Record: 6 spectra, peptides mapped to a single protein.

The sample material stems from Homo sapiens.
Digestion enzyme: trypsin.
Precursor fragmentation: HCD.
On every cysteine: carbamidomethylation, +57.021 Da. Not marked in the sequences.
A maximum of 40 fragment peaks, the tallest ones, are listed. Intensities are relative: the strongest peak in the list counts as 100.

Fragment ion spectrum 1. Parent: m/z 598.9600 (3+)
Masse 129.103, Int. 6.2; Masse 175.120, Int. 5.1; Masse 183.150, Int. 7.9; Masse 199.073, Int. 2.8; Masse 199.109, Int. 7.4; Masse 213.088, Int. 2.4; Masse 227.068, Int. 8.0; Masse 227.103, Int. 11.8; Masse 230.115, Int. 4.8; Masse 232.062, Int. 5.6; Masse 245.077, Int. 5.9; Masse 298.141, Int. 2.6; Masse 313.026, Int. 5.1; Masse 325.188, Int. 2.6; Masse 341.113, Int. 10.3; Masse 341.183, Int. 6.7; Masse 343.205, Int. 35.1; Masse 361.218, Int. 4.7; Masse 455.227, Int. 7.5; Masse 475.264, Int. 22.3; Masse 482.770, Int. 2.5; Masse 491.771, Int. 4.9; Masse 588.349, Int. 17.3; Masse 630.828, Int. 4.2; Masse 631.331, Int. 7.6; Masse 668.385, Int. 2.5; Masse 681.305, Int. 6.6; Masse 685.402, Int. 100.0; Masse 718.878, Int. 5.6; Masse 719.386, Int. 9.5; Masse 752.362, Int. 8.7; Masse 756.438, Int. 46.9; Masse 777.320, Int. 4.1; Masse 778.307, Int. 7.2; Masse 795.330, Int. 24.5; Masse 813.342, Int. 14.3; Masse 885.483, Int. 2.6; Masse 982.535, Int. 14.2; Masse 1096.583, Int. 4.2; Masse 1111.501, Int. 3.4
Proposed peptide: EDNPDKNPEAPLNVSR - very high, 99%
Assignments:
Masse 129.103, Int. 6.2 unknown; Masse 175.120, Int. 5.1 y1; Masse 183.150, Int. 7.9 unknown; Masse 199.073, Int. 2.8 unknown; Masse 199.109, Int. 7.4 PE-CO internal; Masse 213.088, Int. 2.4 PD internal; Masse 227.068, Int. 8.0 b2-H2O; Masse 227.103, Int. 11.8 PE internal; Masse 230.115, Int. 4.8 unknown; Masse 232.062, Int. 5.6 unknown; Masse 245.077, Int. 5.9 b2; Masse 298.141, Int. 2.6 PEA internal; Masse 313.026, Int. 5.1 unknown; Masse 325.188, Int. 2.6 PLN internal; Masse 341.113, Int. 10.3 b3-H2O; Masse 341.183, Int. 6.7 PDK internal; Masse 343.205, Int. 35.1 y6++; Masse 361.218, Int. 4.7 y3; Masse 455.227, Int. 7.5 NPDK internal; Masse 475.264, Int. 22.3 y4; Masse 482.770, Int. 2.5 y9-H2O++; Masse 491.771, Int. 4.9 y9++; Masse 588.349, Int. 17.3 y5; Masse 630.828, Int. 4.2 unknown; Masse 631.331, Int. 7.6 unknown; Masse 668.385, Int. 2.5 unknown; Masse 681.305, Int. 6.6 unknown; Masse 685.402, Int. 100.0 y6; Masse 718.878, Int. 5.6 y13++; Masse 719.386, Int. 9.5 y13++ isotope; Masse 752.362, Int. 8.7 unknown; Masse 756.438, Int. 46.9 y7; Masse 777.320, Int. 4.1 unknown; Masse 778.307, Int. 7.2 unknown; Masse 795.330, Int. 24.5 b7-H2O; Masse 813.342, Int. 14.3 b7; Masse 885.483, Int. 2.6 y8; Masse 982.535, Int. 14.2 y9; Masse 1096.583, Int. 4.2 y10; Masse 1111.501, Int. 3.4 unknown

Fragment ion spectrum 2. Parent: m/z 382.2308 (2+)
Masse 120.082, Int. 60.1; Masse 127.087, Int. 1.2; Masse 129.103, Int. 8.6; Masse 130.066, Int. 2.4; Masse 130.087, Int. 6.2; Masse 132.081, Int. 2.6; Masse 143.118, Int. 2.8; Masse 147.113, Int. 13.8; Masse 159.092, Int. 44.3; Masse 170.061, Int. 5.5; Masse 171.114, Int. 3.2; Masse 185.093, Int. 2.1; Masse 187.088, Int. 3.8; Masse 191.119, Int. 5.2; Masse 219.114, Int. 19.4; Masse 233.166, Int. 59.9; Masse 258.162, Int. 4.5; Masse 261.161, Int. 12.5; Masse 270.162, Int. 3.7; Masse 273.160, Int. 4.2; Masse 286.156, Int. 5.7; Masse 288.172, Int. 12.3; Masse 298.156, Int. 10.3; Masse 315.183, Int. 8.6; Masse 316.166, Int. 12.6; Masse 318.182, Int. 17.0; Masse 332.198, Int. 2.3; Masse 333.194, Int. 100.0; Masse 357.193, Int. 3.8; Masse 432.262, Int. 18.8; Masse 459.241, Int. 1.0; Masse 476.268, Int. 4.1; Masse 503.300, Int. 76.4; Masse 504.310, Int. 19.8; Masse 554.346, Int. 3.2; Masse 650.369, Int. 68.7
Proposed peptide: IFAVWK - very high, 99%
Assignments:
Masse 120.082, Int. 60.1 imm(F); Masse 127.087, Int. 1.2 unknown; Masse 129.103, Int. 8.6 y1-H2O; Masse 130.066, Int. 2.4 unknown; Masse 130.087, Int. 6.2 y1-NH3; Masse 132.081, Int. 2.6 unknown; Masse 143.118, Int. 2.8 AV-CO internal; Masse 147.113, Int. 13.8 y1; Masse 159.092, Int. 44.3 imm(W); Masse 170.061, Int. 5.5 unknown; Masse 171.114, Int. 3.2 AV internal; Masse 185.093, Int. 2.1 unknown; Masse 187.088, Int. 3.8 unknown; Masse 191.119, Int. 5.2 FA-CO internal; Masse 219.114, Int. 19.4 FA internal; Masse 233.166, Int. 59.9 a2; Masse 258.162, Int. 4.5 VW-CO internal; Masse 261.161, Int. 12.5 b2; Masse 270.162, Int. 3.7 unknown; Masse 273.160, Int. 4.2 unknown; Masse 286.156, Int. 5.7 VW internal; Masse 288.172, Int. 12.3 unknown; Masse 298.156, Int. 10.3 unknown; Masse 315.183, Int. 8.6 y2-H2O; Masse 316.166, Int. 12.6 y2-NH3; Masse 318.182, Int. 17.0 FAV internal; Masse 332.198, Int. 2.3 b3; Masse 333.194, Int. 100.0 y2; Masse 357.193, Int. 3.8 AVW internal; Masse 432.262, Int. 18.8 y3; Masse 459.241, Int. 1.0 unknown; Masse 476.268, Int. 4.1 unknown; Masse 503.300, Int. 76.4 y4; Masse 504.310, Int. 19.8 unknown; Masse 554.346, Int. 3.2 unknown; Masse 650.369, Int. 68.7 y5

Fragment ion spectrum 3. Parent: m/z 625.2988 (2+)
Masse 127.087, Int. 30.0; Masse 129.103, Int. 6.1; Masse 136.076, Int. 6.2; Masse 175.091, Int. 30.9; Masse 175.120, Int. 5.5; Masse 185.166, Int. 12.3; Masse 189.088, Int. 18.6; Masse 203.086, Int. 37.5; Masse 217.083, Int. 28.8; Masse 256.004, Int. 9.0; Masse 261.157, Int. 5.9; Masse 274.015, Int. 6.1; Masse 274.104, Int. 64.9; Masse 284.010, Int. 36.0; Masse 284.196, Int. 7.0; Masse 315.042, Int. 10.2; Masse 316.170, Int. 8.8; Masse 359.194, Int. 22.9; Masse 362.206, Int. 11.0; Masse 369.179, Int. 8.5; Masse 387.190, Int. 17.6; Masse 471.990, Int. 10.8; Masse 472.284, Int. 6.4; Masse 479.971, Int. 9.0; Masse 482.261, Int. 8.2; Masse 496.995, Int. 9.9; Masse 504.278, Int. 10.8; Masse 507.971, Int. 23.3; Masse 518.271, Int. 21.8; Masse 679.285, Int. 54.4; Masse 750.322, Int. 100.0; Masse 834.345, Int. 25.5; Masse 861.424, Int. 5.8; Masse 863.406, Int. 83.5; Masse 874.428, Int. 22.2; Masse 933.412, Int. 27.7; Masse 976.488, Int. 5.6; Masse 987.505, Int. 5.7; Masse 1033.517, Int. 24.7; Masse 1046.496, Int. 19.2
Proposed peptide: SEGLLACGTN[Deamidated]AR - very high, 99%
Assignments:
Masse 127.087, Int. 30.0 unknown; Masse 129.103, Int. 6.1 unknown; Masse 136.076, Int. 6.2 unknown; Masse 175.091, Int. 30.9 unknown; Masse 175.120, Int. 5.5 y1; Masse 185.166, Int. 12.3 unknown; Masse 189.088, Int. 18.6 a2; Masse 203.086, Int. 37.5 unknown; Masse 217.083, Int. 28.8 b2; Masse 256.004, Int. 9.0 unknown; Masse 261.157, Int. 5.9 unknown; Masse 274.015, Int. 6.1 unknown; Masse 274.104, Int. 64.9 b3; Masse 284.010, Int. 36.0 unknown; Masse 284.196, Int. 7.0 GLL internal; Masse 315.042, Int. 10.2 unknown; Masse 316.170, Int. 8.8 unknown; Masse 359.194, Int. 22.9 a4; Masse 362.206, Int. 11.0 unknown; Masse 369.179, Int. 8.5 b4-H2O; Masse 387.190, Int. 17.6 b4; Masse 471.990, Int. 10.8 unknown; Masse 472.284, Int. 6.4 unknown; Masse 479.971, Int. 9.0 unknown; Masse 482.261, Int. 8.2 b5-H2O; Masse 496.995, Int. 9.9 unknown; Masse 504.278, Int. 10.8 unknown; Masse 507.971, Int. 23.3 unknown; Masse 518.271, Int. 21.8 unknown; Masse 679.285, Int. 54.4 y6; Masse 750.322, Int. 100.0 y7; Masse 834.345, Int. 25.5 unknown; Masse 861.424, Int. 5.8 unknown; Masse 863.406, Int. 83.5 y8; Masse 874.428, Int. 22.2 unknown; Masse 933.412, Int. 27.7 unknown; Masse 976.488, Int. 5.6 y9; Masse 987.505, Int. 5.7 unknown; Masse 1033.517, Int. 24.7 y10; Masse 1046.496, Int. 19.2 unknown

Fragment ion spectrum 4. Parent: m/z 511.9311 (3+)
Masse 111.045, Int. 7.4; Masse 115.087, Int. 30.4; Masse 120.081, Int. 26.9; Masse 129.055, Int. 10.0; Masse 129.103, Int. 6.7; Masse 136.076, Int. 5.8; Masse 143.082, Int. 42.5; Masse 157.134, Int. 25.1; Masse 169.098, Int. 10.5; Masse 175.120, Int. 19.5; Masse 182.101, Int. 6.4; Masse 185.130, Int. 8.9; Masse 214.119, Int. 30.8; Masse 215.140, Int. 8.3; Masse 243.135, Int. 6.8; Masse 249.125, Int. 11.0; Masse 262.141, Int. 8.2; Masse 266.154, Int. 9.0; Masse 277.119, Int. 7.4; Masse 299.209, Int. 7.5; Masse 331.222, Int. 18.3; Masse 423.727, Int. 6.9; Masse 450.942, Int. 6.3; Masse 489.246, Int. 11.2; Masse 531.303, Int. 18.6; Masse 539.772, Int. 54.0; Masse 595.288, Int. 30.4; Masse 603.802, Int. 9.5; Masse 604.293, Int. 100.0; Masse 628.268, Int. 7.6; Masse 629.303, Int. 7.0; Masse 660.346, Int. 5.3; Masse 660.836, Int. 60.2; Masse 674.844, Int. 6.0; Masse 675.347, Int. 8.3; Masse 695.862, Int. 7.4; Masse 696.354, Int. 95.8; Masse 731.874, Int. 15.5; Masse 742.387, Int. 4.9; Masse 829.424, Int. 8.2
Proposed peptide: AAAIQ[Deamidated]TMSLDAERR - very high, 99%
Assignments:
Masse 111.045, Int. 7.4 unknown; Masse 115.087, Int. 30.4 a2; Masse 120.081, Int. 26.9 unknown; Masse 129.055, Int. 10.0 unknown; Masse 129.103, Int. 6.7 unknown; Masse 136.076, Int. 5.8 unknown; Masse 143.082, Int. 42.5 b2; Masse 157.134, Int. 25.1 AI-CO internal; Masse 169.098, Int. 10.5 unknown; Masse 175.120, Int. 19.5 y1; Masse 182.101, Int. 6.4 unknown; Masse 185.130, Int. 8.9 AI internal; Masse 214.119, Int. 30.8 b3; Masse 215.140, Int. 8.3 IQ[Deamidated]-CO internal; Masse 243.135, Int. 6.8 IQ[Deamidated] internal; Masse 249.125, Int. 11.0 unknown; Masse 262.141, Int. 8.2 unknown; Masse 266.154, Int. 9.0 y4++; Masse 277.119, Int. 7.4 unknown; Masse 299.209, Int. 7.5 unknown; Masse 331.222, Int. 18.3 y2; Masse 423.727, Int. 6.9 y7++; Masse 450.942, Int. 6.3 unknown; Masse 489.246, Int. 11.2 y8++; Masse 531.303, Int. 18.6 y4; Masse 539.772, Int. 54.0 y9++; Masse 595.288, Int. 30.4 y10-H2O++; Masse 603.802, Int. 9.5 unknown; Masse 604.293, Int. 100.0 y10++; Masse 628.268, Int. 7.6 unknown; Masse 629.303, Int. 7.0 y5-NH3; Masse 660.346, Int. 5.3 unknown; Masse 660.836, Int. 60.2 y11++; Masse 674.844, Int. 6.0 unknown; Masse 675.347, Int. 8.3 unknown; Masse 695.862, Int. 7.4 unknown; Masse 696.354, Int. 95.8 y12++; Masse 731.874, Int. 15.5 y13++; Masse 742.387, Int. 4.9 y6-NH3; Masse 829.424, Int. 8.2 y7-NH3

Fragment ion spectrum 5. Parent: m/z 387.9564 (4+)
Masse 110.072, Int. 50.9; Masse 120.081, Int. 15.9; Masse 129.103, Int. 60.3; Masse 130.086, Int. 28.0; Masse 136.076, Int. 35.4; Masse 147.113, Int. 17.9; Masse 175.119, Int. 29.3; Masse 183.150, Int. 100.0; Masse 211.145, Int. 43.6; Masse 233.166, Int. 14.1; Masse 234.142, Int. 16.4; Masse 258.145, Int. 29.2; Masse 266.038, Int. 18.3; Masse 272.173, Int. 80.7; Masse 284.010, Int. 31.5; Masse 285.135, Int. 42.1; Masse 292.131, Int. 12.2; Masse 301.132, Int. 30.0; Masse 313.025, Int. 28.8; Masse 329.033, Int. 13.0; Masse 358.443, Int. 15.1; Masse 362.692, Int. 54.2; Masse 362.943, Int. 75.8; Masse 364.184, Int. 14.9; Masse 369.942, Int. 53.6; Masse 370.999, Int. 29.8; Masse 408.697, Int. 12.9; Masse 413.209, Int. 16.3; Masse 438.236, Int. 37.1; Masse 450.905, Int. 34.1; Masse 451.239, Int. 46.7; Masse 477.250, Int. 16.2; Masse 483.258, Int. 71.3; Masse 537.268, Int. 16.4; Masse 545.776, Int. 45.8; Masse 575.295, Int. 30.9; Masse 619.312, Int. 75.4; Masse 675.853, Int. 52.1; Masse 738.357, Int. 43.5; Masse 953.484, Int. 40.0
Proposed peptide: TPLFHSKYHYQK - very high, 99%
Assignments:
Masse 110.072, Int. 50.9 imm(H); Masse 120.081, Int. 15.9 imm(F); Masse 129.103, Int. 60.3 y1-H2O; Masse 130.086, Int. 28.0 y1-NH3; Masse 136.076, Int. 35.4 imm(Y); Masse 147.113, Int. 17.9 y1; Masse 175.119, Int. 29.3 unknown; Masse 183.150, Int. 100.0 PL-CO internal; Masse 211.145, Int. 43.6 PL internal; Masse 233.166, Int. 14.1 unknown; Masse 234.142, Int. 16.4 unknown; Masse 258.145, Int. 29.2 y2-NH3; Masse 266.038, Int. 18.3 unknown; Masse 272.173, Int. 80.7 unknown; Masse 284.010, Int. 31.5 unknown; Masse 285.135, Int. 42.1 FH internal; Masse 292.131, Int. 12.2 YQ internal; Masse 301.132, Int. 30.0 YH internal; Masse 313.025, Int. 28.8 unknown; Masse 329.033, Int. 13.0 unknown; Masse 358.443, Int. 15.1 unknown; Masse 362.692, Int. 54.2 y11++++; Masse 362.943, Int. 75.8 y11++++ isotope; Masse 364.184, Int. 14.9 y8+++; Masse 369.942, Int. 53.6 unknown; Masse 370.999, Int. 29.8 unknown; Masse 408.697, Int. 12.9 unknown; Masse 413.209, Int. 16.3 y9+++; Masse 438.236, Int. 37.1 y3; Masse 450.905, Int. 34.1 y10+++; Masse 451.239, Int. 46.7 y10+++ isotope; Masse 477.250, Int. 16.2 y7++; Masse 483.258, Int. 71.3 y11+++; Masse 537.268, Int. 16.4 y8-NH3++; Masse 545.776, Int. 45.8 y8++; Masse 575.295, Int. 30.9 y4; Masse 619.312, Int. 75.4 y9++; Masse 675.853, Int. 52.1 y10++; Masse 738.357, Int. 43.5 y5; Masse 953.484, Int. 40.0 y7

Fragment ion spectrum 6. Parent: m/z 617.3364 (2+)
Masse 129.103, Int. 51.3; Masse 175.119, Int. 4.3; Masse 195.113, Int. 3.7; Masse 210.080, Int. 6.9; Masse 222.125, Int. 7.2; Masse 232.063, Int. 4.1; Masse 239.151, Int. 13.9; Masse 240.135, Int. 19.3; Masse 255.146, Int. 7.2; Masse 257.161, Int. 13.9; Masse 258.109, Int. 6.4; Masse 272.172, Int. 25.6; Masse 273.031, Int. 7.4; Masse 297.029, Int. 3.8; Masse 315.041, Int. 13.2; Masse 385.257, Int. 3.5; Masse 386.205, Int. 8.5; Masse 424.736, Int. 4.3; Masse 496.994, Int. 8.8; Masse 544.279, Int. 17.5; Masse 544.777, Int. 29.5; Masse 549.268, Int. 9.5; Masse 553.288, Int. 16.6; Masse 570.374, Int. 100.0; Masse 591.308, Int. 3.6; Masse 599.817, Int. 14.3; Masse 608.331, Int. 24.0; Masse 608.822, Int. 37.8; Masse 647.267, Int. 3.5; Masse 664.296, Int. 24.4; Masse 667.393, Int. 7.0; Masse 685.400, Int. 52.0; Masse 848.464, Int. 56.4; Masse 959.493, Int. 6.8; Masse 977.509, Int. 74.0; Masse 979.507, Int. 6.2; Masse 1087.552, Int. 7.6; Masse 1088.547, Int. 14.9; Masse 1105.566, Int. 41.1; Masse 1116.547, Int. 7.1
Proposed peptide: KQEYN[Deamidated]GKIPR - very high, 99%
Assignments:
Masse 129.103, Int. 51.3 unknown; Masse 175.119, Int. 4.3 y1; Masse 195.113, Int. 3.7 unknown; Masse 210.080, Int. 6.9 unknown; Masse 222.125, Int. 7.2 unknown; Masse 232.063, Int. 4.1 unknown; Masse 239.151, Int. 13.9 b2-H2O; Masse 240.135, Int. 19.3 b2-NH3; Masse 255.146, Int. 7.2 y2-NH3; Masse 257.161, Int. 13.9 b2; Masse 258.109, Int. 6.4 QE internal; Masse 272.172, Int. 25.6 y2; Masse 273.031, Int. 7.4 unknown; Masse 297.029, Int. 3.8 unknown; Masse 315.041, Int. 13.2 unknown; Masse 385.257, Int. 3.5 y3; Masse 386.205, Int. 8.5 b3; Masse 424.736, Int. 4.3 y7++; Masse 496.994, Int. 8.8 unknown; Masse 544.279, Int. 17.5 y9-H2O++; Masse 544.777, Int. 29.5 y9-NH3++; Masse 549.268, Int. 9.5 b4; Masse 553.288, Int. 16.6 y9++; Masse 570.374, Int. 100.0 y5; Masse 591.308, Int. 3.6 unknown; Masse 599.817, Int. 14.3 unknown; Masse 608.331, Int. 24.0 precursor-H2O++; Masse 608.822, Int. 37.8 precursor-NH3++; Masse 647.267, Int. 3.5 b5-NH3; Masse 664.296, Int. 24.4 b5; Masse 667.393, Int. 7.0 unknown; Masse 685.400, Int. 52.0 y6; Masse 848.464, Int. 56.4 y7; Masse 959.493, Int. 6.8 y8-H2O; Masse 977.509, Int. 74.0 y8; Masse 979.507, Int. 6.2 unknown; Masse 1087.552, Int. 7.6 y9-H2O; Masse 1088.547, Int. 14.9 y9-NH3; Masse 1105.566, Int. 41.1 y9; Masse 1116.547, Int. 7.1 unknown

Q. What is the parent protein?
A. Semaphorin-7A (SEMA7A, O75326).

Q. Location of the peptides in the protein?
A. IFAVWK (54-59), SEGLLACGTNAR (137-148), KQEYNGKIPR (193-202), EDNPDKNPEAPLNVSR (246-261), TPLFHSKYHYQK (399-410), AAAIQTMSLDAERR (462-475).

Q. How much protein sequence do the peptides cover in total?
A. Residues covered: 70; residues in the protein: 666; coverage: 11%.